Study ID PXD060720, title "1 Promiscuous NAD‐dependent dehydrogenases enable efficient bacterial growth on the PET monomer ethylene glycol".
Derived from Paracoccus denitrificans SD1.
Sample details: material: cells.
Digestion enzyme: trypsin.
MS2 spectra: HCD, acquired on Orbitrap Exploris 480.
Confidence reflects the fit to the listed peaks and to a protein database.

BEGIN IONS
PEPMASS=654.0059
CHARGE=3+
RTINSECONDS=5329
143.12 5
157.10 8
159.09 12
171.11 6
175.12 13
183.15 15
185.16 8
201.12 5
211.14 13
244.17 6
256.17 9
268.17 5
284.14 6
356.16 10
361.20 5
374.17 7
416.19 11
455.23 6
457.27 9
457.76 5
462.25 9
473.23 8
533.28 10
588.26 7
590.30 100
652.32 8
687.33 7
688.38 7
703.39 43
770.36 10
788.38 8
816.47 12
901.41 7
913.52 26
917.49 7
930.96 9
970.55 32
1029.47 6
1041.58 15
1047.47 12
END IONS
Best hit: SGGTAVDVTMAGPLLGATWR, probability 99%
Mass error: +3.8 ppm
Bonds covered: 15 of 19
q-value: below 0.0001
Source protein: Outer membrane protein beta-barrel domain-containing protein (Pden_3587, A1B811)
Protein positions: 221-240
Taxon: Paracoccus denitrificans
Neutral mass: 1958.996 Da
Residues whose order the peaks leave open: S1-A5
Assignments:
175.12,y1 +R
361.20,y2 +W
462.25,y3 +T
533.28,y4 +A
590.30,y5 +G
703.39,y6 +L
816.47,y7 +L
913.52,y8 +P
457.27,y8++
970.55,y9 +G
1041.58,y10 +A
374.17,b5
473.23,b6 +V
588.26,b7 +D
687.33,b8 +V
788.38,b9 +T
1047.47,b12 +MAG
356.16,b5-H2O
455.23,b6-H2O
770.36,b9-H2O
901.41,b10-H2O
1029.47,b12-H2O
143.12,int(AV-CO)
171.11,int(AV)
183.15,int(PL-CO)
201.12,int(VT)
211.14,int(PL)
268.17,int(GPL)
416.19,int(GATW)
159.09,imm. W